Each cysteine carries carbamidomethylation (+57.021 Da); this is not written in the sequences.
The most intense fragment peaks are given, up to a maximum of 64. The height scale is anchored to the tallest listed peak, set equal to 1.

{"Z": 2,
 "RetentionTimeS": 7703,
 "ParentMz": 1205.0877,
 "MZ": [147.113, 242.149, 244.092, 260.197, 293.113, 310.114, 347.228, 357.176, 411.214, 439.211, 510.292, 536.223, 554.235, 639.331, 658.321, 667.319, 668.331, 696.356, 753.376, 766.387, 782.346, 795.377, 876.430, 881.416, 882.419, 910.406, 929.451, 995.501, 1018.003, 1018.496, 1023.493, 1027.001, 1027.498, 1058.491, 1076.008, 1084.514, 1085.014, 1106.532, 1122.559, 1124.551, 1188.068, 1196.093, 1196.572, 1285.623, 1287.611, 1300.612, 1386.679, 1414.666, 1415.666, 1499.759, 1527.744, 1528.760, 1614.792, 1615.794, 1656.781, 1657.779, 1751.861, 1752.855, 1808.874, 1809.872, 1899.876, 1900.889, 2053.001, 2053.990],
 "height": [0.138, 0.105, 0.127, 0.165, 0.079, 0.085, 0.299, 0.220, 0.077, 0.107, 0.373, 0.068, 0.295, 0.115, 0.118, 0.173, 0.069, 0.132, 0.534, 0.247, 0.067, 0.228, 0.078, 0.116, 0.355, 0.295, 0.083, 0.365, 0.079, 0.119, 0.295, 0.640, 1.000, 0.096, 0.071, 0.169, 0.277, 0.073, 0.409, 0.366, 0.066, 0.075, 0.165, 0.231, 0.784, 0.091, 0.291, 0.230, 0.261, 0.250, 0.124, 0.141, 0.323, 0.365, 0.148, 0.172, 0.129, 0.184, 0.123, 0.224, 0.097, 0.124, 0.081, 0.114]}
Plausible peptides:
#1 LQDPFGHDLVYELEGGEYSLK (firm, 99%)
Calculated monoisotopic mass: 2408.1536 Da
Precursor error: +3.0 ppm
Explained intensity: 93%
Backbone bonds with an ion: 18 of 20
Source protein: Type II secretion system core protein G (B9G79_10910, A0A1Z3N999)
Taxon: Bdellovibrio bacteriovorus
Stretches of unproven order: L1-Q2, P4-F5
Labelled peaks: {"147.113": "y1", "260.197": "y2", "347.228": "y3", "510.292": "y4", "639.331": "y5", "696.356": "y6", "753.376": "y7", "882.419": "y8", "995.501": "y9", "1124.551": "y10", "1287.611": "y11", "1386.679": "y12", "1499.759": "y13", "1614.792": "y14", "1751.861": "y15", "876.430": "y15++", "1808.874": "y16", "2053.001": "y18", "1027.001": "y18++", "1084.514": "y19++", "242.149": "b2", "357.176": "b3", "658.321": "b6", "795.377": "b7", "910.406": "b8", "1023.493": "b9", "1122.559": "b10", "1285.623": "b11", "1414.666": "b12", "1527.744": "b13", "1656.781": "b14", "1899.876": "b17", "1106.532": "y10-H2O", "1018.003": "y18-H2O++", "1018.496": "y18-NH3++", "1076.008": "y19-NH3++", "1196.093": "precursor-H2O++", "1196.572": "precursor-NH3++", "244.092": "internal-QD", "293.113": "internal-YE", "310.114": "internal-GHD", "439.211": "internal-PFGH", "554.235": "internal-PFGHD", "667.319": "internal-PFGHDL", "1027.498": "y18++ M+1", "1085.014": "y19++ M+1", "1415.666": "b12 M+1", "1528.760": "b13 M+1", "1615.794": "y14 M+1", "1657.779": "b14 M+1", "1752.855": "y15 M+1", "1809.872": "y16 M+1", "1900.889": "b17 M+1", "2053.990": "y18 M+1"}

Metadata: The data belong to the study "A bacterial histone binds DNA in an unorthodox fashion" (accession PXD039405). Sample details: organism: Bdellovibrio bacteriovorus; material: cells; extract: whole cell extract; method: Q Exactive, HCD, 120 min gradient. Proteins were digested with trypsin. Fragmentation was carried out by HCD.